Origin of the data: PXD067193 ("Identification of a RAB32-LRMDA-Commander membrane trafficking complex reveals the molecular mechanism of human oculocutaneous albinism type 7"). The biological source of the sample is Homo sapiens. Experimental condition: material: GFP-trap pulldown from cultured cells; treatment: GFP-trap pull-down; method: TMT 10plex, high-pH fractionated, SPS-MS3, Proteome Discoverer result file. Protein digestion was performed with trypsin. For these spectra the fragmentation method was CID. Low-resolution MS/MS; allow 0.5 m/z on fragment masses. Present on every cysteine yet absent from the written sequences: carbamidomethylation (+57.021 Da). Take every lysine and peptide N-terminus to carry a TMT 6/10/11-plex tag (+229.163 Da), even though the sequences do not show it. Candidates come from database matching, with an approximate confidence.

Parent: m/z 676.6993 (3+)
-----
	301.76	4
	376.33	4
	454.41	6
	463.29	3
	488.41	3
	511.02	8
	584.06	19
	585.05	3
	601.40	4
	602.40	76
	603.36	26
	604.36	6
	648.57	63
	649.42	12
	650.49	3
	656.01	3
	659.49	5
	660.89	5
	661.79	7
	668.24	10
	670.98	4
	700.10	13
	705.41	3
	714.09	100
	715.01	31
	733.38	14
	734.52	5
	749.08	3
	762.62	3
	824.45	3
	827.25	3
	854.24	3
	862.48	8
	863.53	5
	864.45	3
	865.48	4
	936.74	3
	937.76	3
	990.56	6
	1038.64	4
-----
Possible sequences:
* DHQTITIQEMPEK (0.99)
Modified residues: only the fixed ones
Elemental formula: C82[13C]8H148N20[15N]2O28S
Precursor error: -0.1 ppm
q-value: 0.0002
Organism: Homo sapiens
Neutral mass: 2027.076 Da
Peak identities: 376.33 = y1; 602.40 = y3; 301.76 = y3^2+; 733.38 = y4; 862.48 = y5; 990.56 = y6; 659.49 = y9^2+; 824.45 = b5; 463.29 = b6^2+; 1038.64 = b7; 584.06 = b8^2+; 648.57 = b9^2+; 714.09 = b10^2+; 762.62 = b11^2+; 488.41 = y2-NH3; 511.02 = b7-H2O^2+; 603.36 = y3 13C; 734.52 = y4 13C; 863.53 = y5 13C